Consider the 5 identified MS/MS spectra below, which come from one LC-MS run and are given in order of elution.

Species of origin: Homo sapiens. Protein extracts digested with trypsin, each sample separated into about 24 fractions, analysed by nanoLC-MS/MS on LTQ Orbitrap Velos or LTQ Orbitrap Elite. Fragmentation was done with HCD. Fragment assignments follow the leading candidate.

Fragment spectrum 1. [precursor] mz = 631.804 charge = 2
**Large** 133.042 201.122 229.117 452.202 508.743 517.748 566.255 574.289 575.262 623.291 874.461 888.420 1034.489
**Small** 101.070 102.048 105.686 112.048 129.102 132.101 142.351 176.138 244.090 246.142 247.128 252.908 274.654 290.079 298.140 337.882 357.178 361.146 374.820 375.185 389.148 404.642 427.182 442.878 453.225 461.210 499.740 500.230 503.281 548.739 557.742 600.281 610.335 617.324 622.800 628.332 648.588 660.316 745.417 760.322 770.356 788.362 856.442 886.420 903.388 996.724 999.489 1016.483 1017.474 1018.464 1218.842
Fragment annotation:
132.101  y1 +L
247.128  y2 +D
375.185  y3 +Q
503.281  y4 +K
617.324  y5 +N
745.417  y6 +K
874.461  y7 +E
1034.489  y8 +C[+57.0215]
517.748  y8^2
574.289  y9^2 +L
229.117  b2 +DL
389.148  b3 +C[+57.0215]
760.322  b6 +EKN
888.420  b7 +K
1016.483  b8 +Q
508.743  b8^2
566.255  b9^2 +D
357.178  y3-18
856.442  y7-18
499.740  b8-18^2
500.230  b8-17^2
557.742  b9-17^2
201.122  a2
622.800  prec-18^2
623.291  prec-17^2
244.090  internal-QD
290.079  internal-C[+57.0215]E
101.070  imm. Q
133.042  imm. C(cam)
Best hit: DLC[+57.0215]EKNKQDL
How sure: 99%
Matched intensity: 73%
Bond coverage: 9 of 9
Observed mass: 1261.593 Da
Residues whose order the peaks leave open: none

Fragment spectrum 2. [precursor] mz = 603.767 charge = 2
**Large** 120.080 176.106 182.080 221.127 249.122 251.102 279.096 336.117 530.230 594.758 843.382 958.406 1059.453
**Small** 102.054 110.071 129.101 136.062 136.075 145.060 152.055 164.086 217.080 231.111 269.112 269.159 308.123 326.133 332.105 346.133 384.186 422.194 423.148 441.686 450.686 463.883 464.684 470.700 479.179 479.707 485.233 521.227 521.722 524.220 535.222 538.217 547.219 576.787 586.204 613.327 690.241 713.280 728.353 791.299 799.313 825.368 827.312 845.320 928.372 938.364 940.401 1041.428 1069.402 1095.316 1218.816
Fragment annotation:
269.159  y2 +HL
384.186  y3 +D
485.233  y4 +T
613.327  y5 +K
728.353  y6 +D
843.382  y7 +D
422.194  y7^2
958.406  y8 +D
479.707  y8^2
1059.453  y9 +T
530.230  y9^2
249.122  b2 +FT
479.179  b4 +DD
938.364  b8
538.217  b9^2 +H
825.368  y7-18
940.401  y8-18
470.700  y8-18^2
521.227  y9-18^2
521.722  y9-17^2
231.111  b2-18
221.127  a2
594.758  prec-18^2
217.080  internal-TD
332.105  internal-TDD
110.071  imm. H
120.080  imm. F
Best hit: FTDDDKTDHL
How sure: 99%
Matched intensity: 62%
Bond coverage: 9 of 9
Observed mass: 1205.519 Da
Residues whose order the peaks leave open: none

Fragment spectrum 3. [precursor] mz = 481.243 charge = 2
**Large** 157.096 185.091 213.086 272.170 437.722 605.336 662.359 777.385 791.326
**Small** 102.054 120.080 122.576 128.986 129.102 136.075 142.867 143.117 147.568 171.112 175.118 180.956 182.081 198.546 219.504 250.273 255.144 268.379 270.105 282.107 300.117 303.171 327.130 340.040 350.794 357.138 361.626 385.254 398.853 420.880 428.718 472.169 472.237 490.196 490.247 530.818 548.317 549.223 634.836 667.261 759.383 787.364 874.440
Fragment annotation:
175.118  y1 +R
272.170  y2 +P
385.254  y3 +I
548.317  y4 +Y
605.336  y5 +G
303.171  y5^2
662.359  y6 +G
777.385  y7 +D
874.440  y8 +P
437.722  y8^2
185.091  b2 +SP
300.117  b3 +D
357.138  b4 +G
787.364  b8
255.144  y2-17
428.718  y8-18^2
282.107  b3-18
157.096  a2
472.237  prec-18^2
213.086  internal-PD
270.105  internal-PDG
327.130  internal-PDGG
136.075  imm. Y
Best hit: SPDGGYIPR
How sure: 99%
Matched intensity: 84%
Bond coverage: 8 of 8
Observed mass: 960.471 Da
Residues whose order the peaks leave open: none

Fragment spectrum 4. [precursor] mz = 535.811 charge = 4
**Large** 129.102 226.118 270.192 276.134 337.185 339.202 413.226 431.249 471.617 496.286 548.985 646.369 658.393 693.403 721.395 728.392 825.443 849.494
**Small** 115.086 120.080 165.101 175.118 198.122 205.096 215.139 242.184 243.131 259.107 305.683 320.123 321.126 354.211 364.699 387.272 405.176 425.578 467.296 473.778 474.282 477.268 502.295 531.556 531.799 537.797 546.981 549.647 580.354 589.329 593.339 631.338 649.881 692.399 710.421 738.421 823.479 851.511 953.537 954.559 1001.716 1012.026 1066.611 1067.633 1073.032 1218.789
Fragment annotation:
175.118  y1 +R
387.272  y3 +IV
502.295  y4 +D
631.338  y5 +E
728.392  y6 +P
364.699  y6^2
825.443  y7 +P
413.226  y7^2
953.537  y8 +K
477.268  y8^2
1066.611  y9 +L
646.369  y11^2 +PQ
431.249  y11^3
710.421  y12^2 +K
548.985  y14^3 +PQ
270.192  b2 +RI
496.286  b4 +PE
593.339  b5 +P
721.395  b6 +Q
849.494  b7 +K
473.778  b8^2 +P
658.393  b11^2 +QLK
471.617  b12^3 +P
546.981  b14^3 +PE
589.329  y10-17^2
649.881  b11-17^2
693.403  a6
531.556  prec-17^4
198.122  internal-PQ-28
226.118  internal-PQ
242.184  internal-LK
339.202  internal-PQL
354.211  internal-PQK
467.296  internal-KPQL
Best hit: RIPEPQKPQLKPPEDIVR
How sure: 99%
Matched intensity: 72%
Bond coverage: 14 of 17
Observed mass: 2139.215 Da
Residues whose order the peaks leave open: R1-I2, P3-E4, I16-V17

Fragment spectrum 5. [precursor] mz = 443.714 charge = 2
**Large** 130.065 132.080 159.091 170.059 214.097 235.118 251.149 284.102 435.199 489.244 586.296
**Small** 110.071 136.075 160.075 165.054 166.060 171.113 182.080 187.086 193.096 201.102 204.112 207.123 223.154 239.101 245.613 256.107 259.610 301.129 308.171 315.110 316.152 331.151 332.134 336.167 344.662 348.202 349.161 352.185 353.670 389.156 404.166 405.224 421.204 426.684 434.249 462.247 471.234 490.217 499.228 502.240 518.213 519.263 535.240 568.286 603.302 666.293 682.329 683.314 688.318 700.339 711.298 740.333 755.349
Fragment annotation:
182.080  y1 +Y
239.101  y2 +G
352.185  y3 +L
489.244  y4 +H
586.296  y5 +P
700.339  y6 +N
301.129  b2 +WN
535.240  b4 +PH
471.234  y4-18
683.314  y6-17
284.102  b2-17
518.213  b4-17
259.610  b4-17^2
316.152  b5-17^2
688.318  b6-17
344.662  b6-17^2
435.199  prec-17^2
171.113  internal-LG
207.123  internal-PH-28
223.154  internal-HL-28
235.118  internal-PH
251.149  internal-HL
308.171  internal-HLG
348.202  internal-PHL
349.161  internal-NPH
405.224  internal-PHLG
462.247  internal-NPHL
110.071  imm. H
136.075  imm. Y
159.091  imm. W
Best hit: WNPHLGY
How sure: 90%
Matched intensity: 66%
Bond coverage: 6 of 6
Observed mass: 885.413 Da
Residues whose order the peaks leave open: none